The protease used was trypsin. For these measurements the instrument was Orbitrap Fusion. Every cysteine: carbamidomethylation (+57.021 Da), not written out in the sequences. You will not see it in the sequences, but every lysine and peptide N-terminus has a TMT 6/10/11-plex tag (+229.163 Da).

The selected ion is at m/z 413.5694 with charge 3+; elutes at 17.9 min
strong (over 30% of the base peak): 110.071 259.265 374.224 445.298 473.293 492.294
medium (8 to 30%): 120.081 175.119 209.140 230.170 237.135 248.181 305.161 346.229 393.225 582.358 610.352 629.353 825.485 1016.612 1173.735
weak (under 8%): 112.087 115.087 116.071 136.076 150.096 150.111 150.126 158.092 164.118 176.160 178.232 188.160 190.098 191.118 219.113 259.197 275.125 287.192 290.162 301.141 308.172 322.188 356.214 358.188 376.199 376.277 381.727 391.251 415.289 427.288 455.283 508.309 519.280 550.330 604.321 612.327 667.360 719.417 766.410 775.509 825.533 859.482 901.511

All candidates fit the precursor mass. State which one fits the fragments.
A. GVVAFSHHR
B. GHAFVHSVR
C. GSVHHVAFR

Answer: C, GSVHHVAFR. Ion matches (b and y): 2 for A, 2 for B and 10 for C.

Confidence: very high, 99%
Identified fragments: {"immonium H": 110.071, "immonium R-NH3": 112.087, "immonium F": 120.081, "y1-NH3": 158.092, "y1": 175.119, "internal AF-CO": 191.118, "internal VH-CO": 209.140, "internal AF": 219.113, "intact tag": 230.170, "internal VH": 237.135, "a1": 259.197, "internal HH": 275.125, "b1": 287.192, "y2-NH3": 305.161, "internal HVA": 308.172, "y2": 322.188, "a2": 346.229, "b2-H2O": 356.214, "b2": 374.224, "y3-NH3": 376.199, "y3": 393.225, "a3": 445.298, "b3-H2O": 455.283, "b3": 473.293, "y4": 492.294, "a4": 582.358, "b4": 610.352, "y5-NH3": 612.327, "y5": 629.353, "y6": 766.410}